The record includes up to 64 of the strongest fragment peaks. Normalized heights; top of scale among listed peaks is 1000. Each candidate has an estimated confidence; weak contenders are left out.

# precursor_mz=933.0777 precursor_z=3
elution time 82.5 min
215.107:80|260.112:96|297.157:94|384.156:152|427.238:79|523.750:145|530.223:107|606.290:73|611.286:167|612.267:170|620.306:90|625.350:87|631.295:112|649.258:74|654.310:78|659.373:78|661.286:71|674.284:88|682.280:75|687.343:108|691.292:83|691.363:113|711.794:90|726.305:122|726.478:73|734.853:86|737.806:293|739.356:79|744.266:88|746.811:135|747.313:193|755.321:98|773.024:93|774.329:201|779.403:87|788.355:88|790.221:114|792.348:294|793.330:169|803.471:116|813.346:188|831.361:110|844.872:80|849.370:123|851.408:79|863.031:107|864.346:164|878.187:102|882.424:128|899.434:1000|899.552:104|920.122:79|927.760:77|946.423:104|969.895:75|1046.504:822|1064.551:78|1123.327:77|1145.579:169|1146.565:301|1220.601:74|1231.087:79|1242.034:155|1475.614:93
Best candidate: EGQSQVYGGNSEGQAC[Carbamidomethyl]VFPFVFM[Oxidation]DK
Match confidence: high, 90%
Chemical formula: C122H177N31O41S2; Mass error: -1.7 ppm; Explained intensity: 42%; Backbone bonds with an ion: 8 of 24; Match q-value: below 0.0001; Precursor neutral mass: 2796.211 Da; Stretches of unproven order: E1-Q3, S4-Q5, V6-Y7, N10-C16, P19-K25
Ion assignments: 384.156 b4-H2O, 523.750 y8++, 530.223 b5, 611.286 b6-H2O, 612.267 b6-NH3, 774.329 b7-H2O, 792.348 b7, 831.361 b8-H2O, 849.370 b8, 899.434 y7, 946.423 y16++, 1046.504 y8, 1145.579 y9, 1242.034 y22++, 1475.614 b15-NH3

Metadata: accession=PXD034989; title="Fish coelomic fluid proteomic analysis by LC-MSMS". The proteins were cleaved with trypsin. Spectra were acquired on timsTOF Pro.